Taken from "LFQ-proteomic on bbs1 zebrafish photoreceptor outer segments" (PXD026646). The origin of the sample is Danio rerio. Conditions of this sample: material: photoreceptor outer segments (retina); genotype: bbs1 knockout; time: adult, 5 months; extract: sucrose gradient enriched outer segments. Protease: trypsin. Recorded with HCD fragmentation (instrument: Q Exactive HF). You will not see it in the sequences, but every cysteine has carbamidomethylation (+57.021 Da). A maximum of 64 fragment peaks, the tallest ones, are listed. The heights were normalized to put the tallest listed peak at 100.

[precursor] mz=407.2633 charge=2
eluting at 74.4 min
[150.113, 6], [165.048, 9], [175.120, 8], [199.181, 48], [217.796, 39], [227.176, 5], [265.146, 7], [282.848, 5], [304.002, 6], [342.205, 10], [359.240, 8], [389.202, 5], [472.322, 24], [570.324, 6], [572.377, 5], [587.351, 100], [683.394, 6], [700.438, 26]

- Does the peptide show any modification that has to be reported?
  None.

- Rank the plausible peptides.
  LLDLLAR
Confidence in the match: secure

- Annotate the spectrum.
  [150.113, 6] unknown, [165.048, 9] unknown, [175.120, 8] y1, [199.181, 48] a2, [217.796, 39] unknown, [227.176, 5] b2, [265.146, 7] unknown, [282.848, 5] unknown, [304.002, 6] unknown, [342.205, 10] b3, [359.240, 8] y3, [389.202, 5] unknown, [472.322, 24] y4, [570.324, 6] y5-NH3, [572.377, 5] unknown, [587.351, 100] y5, [683.394, 6] unknown, [700.438, 26] y6

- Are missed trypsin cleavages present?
  The peptide contains none.

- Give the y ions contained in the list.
  y1, y3, y4, y5 and y6.

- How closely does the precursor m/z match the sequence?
  From the calculated m/z, 407.2633, an error of +0.1 ppm follows.